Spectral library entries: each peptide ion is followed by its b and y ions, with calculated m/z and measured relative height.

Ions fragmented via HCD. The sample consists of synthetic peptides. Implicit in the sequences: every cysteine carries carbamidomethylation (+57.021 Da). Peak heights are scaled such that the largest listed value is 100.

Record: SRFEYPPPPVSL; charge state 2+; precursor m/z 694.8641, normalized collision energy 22
```text
132.102|2 (y_1);
219.134|42 (y_2);
244.140|2 (b_2);
390.687|18 (b_6^2);
415.255|8 (y_4);
439.214|42 (b_7^2);
487.740|69 (b_8^2);
512.308|23 (y_5);
520.251|8 (b_4);
536.267|61 (b_9^2);
585.801|60 (b_10^2);
609.361|25 (y_6);
629.317|52 (b_11^2);
651.348|1 (y_11^2);
683.315|100 (b_5);
706.413|71 (y_7);
780.367|28 (b_6);
869.477|4 (y_8);
877.420|22 (b_7);
974.473|8 (b_8);
1145.588|1 (y_10);
1170.594|38 (b_10);
1257.626|2 (b_11)
```

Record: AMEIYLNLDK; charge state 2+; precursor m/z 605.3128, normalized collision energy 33
```text
147.113|8 (y_1);
203.085|87 (b_2);
262.140|22 (y_2);
332.127|55 (b_3);
375.224|21 (y_3);
383.211|5 (y_6^2);
445.212|5 (b_4);
489.267|49 (y_4);
504.274|10 (y_8^2);
602.351|49 (y_5);
608.275|1 (b_5);
765.414|100 (y_6);
878.498|58 (y_7);
1007.541|73 (y_8);
1138.581|3 (y_9)
```

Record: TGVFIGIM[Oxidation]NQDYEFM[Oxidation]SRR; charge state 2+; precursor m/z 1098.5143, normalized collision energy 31
```text
175.119|58 (y_1);
258.145|67 (b_3);
331.220|15 (y_2);
405.213|50 (b_4);
418.252|12 (y_3);
518.297|23 (b_5);
575.319|30 (b_6);
688.403|21 (b_7);
1004.462|100 (y_7);
1011.458|15 (b_17^2);
1192.567|39 (b_11);
1484.673|16 (b_13)
```

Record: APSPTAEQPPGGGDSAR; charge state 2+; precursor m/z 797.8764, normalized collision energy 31
```text
169.097|8 (b_2);
175.119|2 (y_1);
246.156|1 (y_2);
256.129|6 (b_3);
333.188|9 (y_3);
353.182|2 (b_4);
358.670|1 (y_8^2);
407.196|6 (y_9^2);
448.215|1 (y_4);
454.230|4 (b_5);
471.225|1 (y_10^2);
505.237|1 (y_5);
525.267|3 (b_6);
562.258|2 (y_6);
571.265|1 (y_12^2);
619.279|5 (y_7);
621.789|1 (y_13^2);
654.309|5 (b_7);
670.315|20 (y_14^2);
713.831|3 (y_15^2);
716.332|14 (y_8);
762.358|4 (y_16^2);
782.368|11 (b_8);
813.385|100 (y_9);
879.421|1 (b_9);
941.444|15 (y_10);
1070.486|14 (y_11);
1090.516|1 (b_12);
1141.523|9 (y_12);
1242.571|4 (y_13);
1262.565|1 (b_14);
1339.624|8 (y_14);
1426.656|9 (y_15)
```

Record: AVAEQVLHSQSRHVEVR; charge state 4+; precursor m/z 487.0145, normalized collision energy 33
```text
171.113|37 (b_2);
175.119|13 (y_1);
242.150|3 (b_3);
274.187|44 (y_2);
320.182|1 (y_5^2);
398.233|1 (y_6^2);
403.230|2 (y_3);
412.218|10 (y_10^3);
441.749|3 (y_7^2);
449.913|7 (y_11^3);
482.936|6 (y_12^3);
502.298|2 (y_4);
505.778|6 (y_8^2);
514.943|1 (b_14^3);
525.622|11 (y_13^3);
532.280|1 (b_10^2);
549.294|44 (y_9^2);
557.957|1 (b_15^3);
568.636|13 (y_14^3);
592.315|54 (y_15^3);
617.824|93 (y_10^2);
625.338|2 (y_16^3);
639.357|7 (y_5);
674.366|100 (y_11^2);
723.900|60 (y_12^2);
771.910|1 (b_14^2);
787.929|47 (y_13^2);
852.450|6 (y_14^2);
887.969|2 (y_15^2)
```

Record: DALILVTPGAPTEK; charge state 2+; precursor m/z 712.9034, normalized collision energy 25
```text
147.113|1 (y_1);
187.071|12 (b_2);
276.155|1 (y_2);
300.155|100 (b_3);
350.187|1 (y_7^2);
400.711|1 (y_8^2);
413.239|85 (b_4);
474.256|20 (y_4);
506.787|1 (y_10^2);
526.324|51 (b_5);
545.293|2 (y_5);
563.329|6 (y_11^2);
602.314|5 (y_6);
619.871|1 (y_12^2);
625.392|31 (b_6);
699.367|95 (y_7);
726.440|22 (b_7);
800.415|91 (y_8);
899.483|81 (y_9);
951.551|3 (b_10);
1012.567|85 (y_10);
1125.651|14 (y_11)
```

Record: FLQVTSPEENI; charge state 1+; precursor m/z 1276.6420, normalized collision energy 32
```text
132.102|2 (y_1);
246.145|4 (y_2);
261.160|14 (b_2);
375.187|10 (y_3);
389.218|60 (b_3);
488.287|12 (b_4);
504.230|2 (y_4);
589.334|7 (b_5);
601.283|100 (y_5);
676.366|6 (b_6);
688.315|19 (y_6);
789.362|3 (y_7);
888.431|1 (y_8)
```

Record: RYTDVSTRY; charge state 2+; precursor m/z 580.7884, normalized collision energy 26
```text
182.081|5 (y_1);
439.230|3 (y_3);
490.251|39 (b_8^2);
526.262|4 (y_4);
536.246|100 (b_4);
625.330|98 (y_5);
635.315|13 (b_5);
722.347|11 (b_6);
740.357|5 (y_6);
823.394|6 (b_7);
841.405|7 (y_7);
1004.468|14 (y_8)
```

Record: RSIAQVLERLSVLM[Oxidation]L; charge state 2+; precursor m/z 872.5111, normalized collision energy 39
```text
132.102|23 (y_1);
244.140|17 (b_2);
279.137|27 (y_2);
357.224|10 (b_3);
384.740|9 (b_7^2);
428.262|20 (b_4);
449.261|9 (b_8^2);
527.312|85 (b_9^2);
556.320|50 (b_5);
583.854|19 (b_10^2);
655.389|86 (b_6);
676.904|45 (b_12^2);
733.446|67 (b_13^2);
768.473|100 (b_7);
806.964|23 (b_14^2);
897.515|93 (b_8)
```

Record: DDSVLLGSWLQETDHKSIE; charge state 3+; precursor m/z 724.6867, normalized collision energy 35
```text
148.060|100 (y_1);
231.061|58 (b_2);
261.145|29 (y_2);
318.093|59 (b_3);
417.162|31 (b_4);
476.271|20 (y_4);
530.246|16 (b_5);
613.330|24 (y_5);
643.330|10 (b_6);
693.338|9 (y_11^2);
700.351|74 (b_7);
728.357|10 (y_6);
736.854|18 (y_12^2);
765.365|43 (y_13^2);
821.907|21 (y_14^2);
829.405|18 (y_7);
878.449|22 (y_15^2);
958.448|12 (y_8);
1086.506|15 (y_9);
1199.590|16 (y_10)
```